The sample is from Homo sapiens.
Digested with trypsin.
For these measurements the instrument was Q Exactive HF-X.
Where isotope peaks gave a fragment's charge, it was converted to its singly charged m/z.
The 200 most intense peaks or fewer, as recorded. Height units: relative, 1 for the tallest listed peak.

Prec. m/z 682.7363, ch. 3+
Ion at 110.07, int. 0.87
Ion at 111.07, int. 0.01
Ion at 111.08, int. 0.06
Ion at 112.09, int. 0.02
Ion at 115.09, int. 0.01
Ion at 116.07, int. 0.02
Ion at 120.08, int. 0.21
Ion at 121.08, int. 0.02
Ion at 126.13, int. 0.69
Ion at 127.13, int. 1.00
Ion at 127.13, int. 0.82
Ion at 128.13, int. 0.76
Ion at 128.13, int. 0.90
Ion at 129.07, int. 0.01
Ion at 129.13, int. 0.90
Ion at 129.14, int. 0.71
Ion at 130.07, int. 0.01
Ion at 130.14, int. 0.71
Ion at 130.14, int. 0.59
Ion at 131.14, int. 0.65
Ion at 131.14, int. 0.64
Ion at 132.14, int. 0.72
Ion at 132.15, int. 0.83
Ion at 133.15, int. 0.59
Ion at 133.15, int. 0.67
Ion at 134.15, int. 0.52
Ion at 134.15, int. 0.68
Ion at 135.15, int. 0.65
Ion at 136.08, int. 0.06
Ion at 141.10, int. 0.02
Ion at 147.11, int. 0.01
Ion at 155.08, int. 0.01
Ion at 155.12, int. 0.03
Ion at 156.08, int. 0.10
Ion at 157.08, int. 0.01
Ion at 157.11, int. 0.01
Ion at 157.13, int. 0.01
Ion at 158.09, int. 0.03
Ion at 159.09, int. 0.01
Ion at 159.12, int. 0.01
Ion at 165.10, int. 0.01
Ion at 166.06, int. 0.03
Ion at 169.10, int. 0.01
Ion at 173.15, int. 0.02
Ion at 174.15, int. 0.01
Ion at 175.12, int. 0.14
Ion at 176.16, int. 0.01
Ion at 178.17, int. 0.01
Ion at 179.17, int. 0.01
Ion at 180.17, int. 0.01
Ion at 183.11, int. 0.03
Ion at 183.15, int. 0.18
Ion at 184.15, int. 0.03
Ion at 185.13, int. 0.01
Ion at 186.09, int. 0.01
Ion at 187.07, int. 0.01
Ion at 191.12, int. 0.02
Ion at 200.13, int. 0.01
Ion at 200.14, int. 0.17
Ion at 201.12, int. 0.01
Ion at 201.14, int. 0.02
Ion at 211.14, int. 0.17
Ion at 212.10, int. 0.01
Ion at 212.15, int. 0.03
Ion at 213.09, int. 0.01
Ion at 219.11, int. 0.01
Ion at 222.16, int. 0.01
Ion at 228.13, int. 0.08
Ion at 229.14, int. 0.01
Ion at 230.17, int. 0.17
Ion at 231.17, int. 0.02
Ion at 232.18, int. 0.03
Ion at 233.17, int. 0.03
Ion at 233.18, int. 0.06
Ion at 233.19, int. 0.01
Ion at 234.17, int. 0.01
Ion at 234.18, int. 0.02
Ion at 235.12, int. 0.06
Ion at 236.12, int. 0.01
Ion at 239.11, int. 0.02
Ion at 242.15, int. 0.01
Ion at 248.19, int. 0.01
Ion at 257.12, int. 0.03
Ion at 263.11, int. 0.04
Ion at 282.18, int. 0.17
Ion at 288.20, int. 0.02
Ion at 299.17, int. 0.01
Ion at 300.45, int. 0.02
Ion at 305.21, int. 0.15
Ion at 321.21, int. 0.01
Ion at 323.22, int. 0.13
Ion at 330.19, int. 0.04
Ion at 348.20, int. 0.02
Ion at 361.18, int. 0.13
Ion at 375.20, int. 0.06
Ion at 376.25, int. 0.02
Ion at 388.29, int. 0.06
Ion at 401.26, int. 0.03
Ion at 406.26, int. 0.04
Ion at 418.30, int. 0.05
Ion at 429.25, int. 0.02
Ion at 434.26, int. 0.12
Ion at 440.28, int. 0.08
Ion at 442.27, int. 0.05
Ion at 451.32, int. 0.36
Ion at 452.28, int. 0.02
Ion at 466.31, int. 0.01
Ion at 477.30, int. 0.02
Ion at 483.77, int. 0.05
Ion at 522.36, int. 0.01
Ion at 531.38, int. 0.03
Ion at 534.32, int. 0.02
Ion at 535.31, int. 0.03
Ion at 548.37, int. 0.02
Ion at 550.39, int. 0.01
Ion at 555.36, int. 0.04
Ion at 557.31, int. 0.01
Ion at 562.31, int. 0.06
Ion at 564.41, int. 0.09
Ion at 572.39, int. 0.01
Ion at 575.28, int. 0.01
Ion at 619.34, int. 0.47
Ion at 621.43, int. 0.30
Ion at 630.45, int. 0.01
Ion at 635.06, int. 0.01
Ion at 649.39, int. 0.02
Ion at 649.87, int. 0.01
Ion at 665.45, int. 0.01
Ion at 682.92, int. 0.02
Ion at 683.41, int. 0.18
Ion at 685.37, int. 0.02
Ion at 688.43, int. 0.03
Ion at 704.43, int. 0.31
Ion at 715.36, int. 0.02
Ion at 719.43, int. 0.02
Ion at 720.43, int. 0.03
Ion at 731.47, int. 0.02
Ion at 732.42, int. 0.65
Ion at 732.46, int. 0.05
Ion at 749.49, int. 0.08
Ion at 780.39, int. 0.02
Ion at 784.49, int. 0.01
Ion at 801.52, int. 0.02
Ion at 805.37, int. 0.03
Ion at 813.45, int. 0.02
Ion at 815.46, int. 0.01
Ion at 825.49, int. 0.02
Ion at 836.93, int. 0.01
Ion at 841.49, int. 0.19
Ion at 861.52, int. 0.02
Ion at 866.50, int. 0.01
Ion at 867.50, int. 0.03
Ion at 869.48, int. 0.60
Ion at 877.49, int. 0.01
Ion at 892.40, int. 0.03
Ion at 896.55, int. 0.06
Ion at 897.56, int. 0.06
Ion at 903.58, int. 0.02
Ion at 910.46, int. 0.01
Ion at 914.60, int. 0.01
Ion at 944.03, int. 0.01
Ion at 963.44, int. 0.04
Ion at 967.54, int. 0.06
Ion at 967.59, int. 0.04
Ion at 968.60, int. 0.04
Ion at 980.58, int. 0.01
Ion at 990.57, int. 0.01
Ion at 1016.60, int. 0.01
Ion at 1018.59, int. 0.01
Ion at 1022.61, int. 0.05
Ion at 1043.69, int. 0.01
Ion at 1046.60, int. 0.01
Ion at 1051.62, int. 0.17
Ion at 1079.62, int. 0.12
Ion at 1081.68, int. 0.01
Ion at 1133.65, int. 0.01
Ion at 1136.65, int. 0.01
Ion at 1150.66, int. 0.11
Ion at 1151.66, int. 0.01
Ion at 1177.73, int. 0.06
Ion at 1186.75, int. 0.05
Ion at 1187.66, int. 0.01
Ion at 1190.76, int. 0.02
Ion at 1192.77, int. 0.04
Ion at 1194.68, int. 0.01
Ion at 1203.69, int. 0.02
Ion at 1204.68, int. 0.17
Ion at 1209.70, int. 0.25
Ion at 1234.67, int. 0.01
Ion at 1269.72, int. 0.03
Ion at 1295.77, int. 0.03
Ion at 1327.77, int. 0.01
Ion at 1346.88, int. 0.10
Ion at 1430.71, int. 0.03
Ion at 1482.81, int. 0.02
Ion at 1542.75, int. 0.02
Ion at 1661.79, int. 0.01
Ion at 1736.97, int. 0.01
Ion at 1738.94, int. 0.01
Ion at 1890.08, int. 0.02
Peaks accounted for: 451.32 is y1 +K[TMTpro] | 564.41 is y2 +L | 621.43 is y3 +G | 749.49 is y4 +Q | 896.55 is y5 +F | 967.59 is y6 +A | 1177.73 is y8 +PL | 434.26 is b1 +[TMTpro]-E | 562.31 is b2 +Q | 619.34 is b3 +G | 732.42 is b4 +I | 869.48 is b5 +H | 483.77 is b6 2+ +P | 1079.62 is b7 +L | 1150.66 is b8 +A | 1482.81 is b11 +FQG | 731.47 is y4-H2O | 732.46 is y4-NH3 | 406.26 is a1 | 534.32 is a2 | 704.43 is a4 | 841.49 is a5 | 1051.62 is a7 | 157.13 is int(LA-CO) | 158.09 is int(QG-CO) | 183.15 is int(PL-CO) | 185.13 is int(LA) | 186.09 is int(QG) | 191.12 is int(AF-CO) | 211.14 is int(PL) | 219.11 is int(AF) | 235.12 is int(HP) | 282.18 is int(PLA) | 299.17 is int(QGI) | 348.20 is int(IHP) | 429.25 is int(PLAF) | 557.31 is int(PLAFQ) | 110.07 is imm. H | 120.08 is imm. F | 305.21 is tag ion | 126.13 is reporter ion | 127.13 is reporter ion | 127.13 is reporter ion | 128.13 is reporter ion | 128.13 is reporter ion | 129.13 is reporter ion | 129.14 is reporter ion | 130.14 is reporter ion | 130.14 is reporter ion | 131.14 is reporter ion | 131.14 is reporter ion | 132.14 is reporter ion | 132.15 is reporter ion | 133.15 is reporter ion | 133.15 is reporter ion | 134.15 is reporter ion | 134.15 is reporter ion | 135.15 is reporter ion | 111.08 is imm. H isotope | 121.08 is imm. F isotope | 184.15 is int(PL-CO) isotope | 212.15 is int(PL) isotope | 236.12 is int(HP) isotope | 897.56 is y5 isotope | 968.60 is y6 isotope | 1151.66 is b8 isotope
Top hit: [TMTpro]-EQGIHPLAFQGLK[TMTpro] (prob. 99%)
Modifications: a TMTpro tag on the N-terminus and a TMTpro tag on K13
Calculated mass: 2045.1919 Da
Intensity explained: 82%
Cleavages seen: 12 of 12
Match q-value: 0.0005
Source protein: Podocan (PODN, Q7Z5L7)
Species: Homo sapiens
Neutral mass: 2045.187 Da
Residues whose order the peaks leave open: none